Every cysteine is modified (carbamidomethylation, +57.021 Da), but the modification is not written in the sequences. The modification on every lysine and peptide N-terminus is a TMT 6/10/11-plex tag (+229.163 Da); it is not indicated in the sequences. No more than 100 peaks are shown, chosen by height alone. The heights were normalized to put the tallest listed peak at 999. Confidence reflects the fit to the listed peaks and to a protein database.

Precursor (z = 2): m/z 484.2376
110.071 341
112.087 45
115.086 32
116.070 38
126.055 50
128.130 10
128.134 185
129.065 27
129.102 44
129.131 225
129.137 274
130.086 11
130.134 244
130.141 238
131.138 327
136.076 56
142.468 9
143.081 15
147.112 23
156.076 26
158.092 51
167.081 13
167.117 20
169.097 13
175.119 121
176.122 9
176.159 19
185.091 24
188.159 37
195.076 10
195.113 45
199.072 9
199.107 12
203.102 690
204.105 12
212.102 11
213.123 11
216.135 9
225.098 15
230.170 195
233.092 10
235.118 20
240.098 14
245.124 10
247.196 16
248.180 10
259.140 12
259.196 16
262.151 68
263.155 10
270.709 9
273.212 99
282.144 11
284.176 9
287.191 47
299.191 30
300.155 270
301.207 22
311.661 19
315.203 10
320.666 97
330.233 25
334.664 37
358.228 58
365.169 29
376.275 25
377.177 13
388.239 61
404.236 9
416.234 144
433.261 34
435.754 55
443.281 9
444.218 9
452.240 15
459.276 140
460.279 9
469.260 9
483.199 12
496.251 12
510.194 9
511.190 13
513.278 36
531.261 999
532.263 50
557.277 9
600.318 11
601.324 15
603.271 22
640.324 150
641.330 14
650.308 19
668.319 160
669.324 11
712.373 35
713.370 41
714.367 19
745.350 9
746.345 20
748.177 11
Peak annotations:
203.102	y2 +PS
300.155	y3 +P
287.191	b1 +G
416.234	b2 +E
531.261	b3 +D
668.319	b4 +H
334.664	b4++
185.091	y2-H2O
282.144	y3-H2O
650.308	b4-H2O
259.196	a1
388.239	a2
640.324	a4
167.117	PP-CO internal
195.113	PP internal
235.118	HP internal
110.071	H immonium
230.170	intact tag
128.130	reporter
128.134	reporter
129.131	reporter
129.137	reporter
130.134	reporter
130.141	reporter
131.138	reporter
204.105	y2 13C
532.263	b3 13C
641.330	a4 13C
669.324	b4 13C
Likeliest peptide: GEDHPPS
Estimated confidence: very likely
Mods: only the fixed ones
Chemical formula: C38[13C]4H63N10[15N]O15
Calculated monoisotopic mass: 966.4610 Da
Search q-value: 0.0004
Protein match: Mediator of RNA polymerase II transcription subunit 10 (MED10, Q9BTT4)
Taxon: Homo sapiens
Measured neutral mass: 966.461 Da

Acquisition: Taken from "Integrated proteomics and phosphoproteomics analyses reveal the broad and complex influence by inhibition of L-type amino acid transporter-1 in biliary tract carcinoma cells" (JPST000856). Origin (species): Homo sapiens. Experimental condition: strain: KKU-100; material: biliary tract cancer cells; extract: whole proteome. Proteolysis was carried out with trypsin. The mass spectrometer was Q Exactive.